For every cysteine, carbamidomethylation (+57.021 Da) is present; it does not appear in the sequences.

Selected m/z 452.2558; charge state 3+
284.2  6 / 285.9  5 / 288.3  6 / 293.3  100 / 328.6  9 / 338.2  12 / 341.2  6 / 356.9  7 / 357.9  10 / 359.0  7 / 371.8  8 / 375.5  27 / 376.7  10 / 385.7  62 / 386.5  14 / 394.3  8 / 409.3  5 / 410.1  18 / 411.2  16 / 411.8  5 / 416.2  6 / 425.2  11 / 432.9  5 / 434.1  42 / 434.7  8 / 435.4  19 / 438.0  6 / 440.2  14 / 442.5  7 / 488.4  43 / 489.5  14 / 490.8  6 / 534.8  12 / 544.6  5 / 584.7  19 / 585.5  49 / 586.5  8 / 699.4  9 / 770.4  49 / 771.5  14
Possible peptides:
1) LHYAVDAPLSIR (secure, 99%)
Intensity explained: 49% | Cleavages seen: 5 of 11 | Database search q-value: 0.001 | From protein: Heat shock protein, mitochondrial, putative (Tb11.02.0250, Q386P5) | Residues: 368-379 | Species: Trypanosoma brucei | Order taken from the database: L1-D6, I11-R12
Ions assigned:
385.7 b7++
585.5 y5+
770.4 b7+
488.4 y4+
434.1 b8++
375.5 y3+
489.5 y4+ M+1
425.2 b8-H2O++
376.7 y3+ M+1
328.6 y6++
699.4 b6+
586.5 y5+ M+1
288.3 y2+

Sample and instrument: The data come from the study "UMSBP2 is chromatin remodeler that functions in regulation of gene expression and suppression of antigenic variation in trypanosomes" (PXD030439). The sample material stems from Trypanosoma brucei. Digestion of the proteins employed trypsin. Mass spectrometer LTQ Orbitrap, fragmentation CID. The fragment scans are low resolution (about ±0.5 m/z).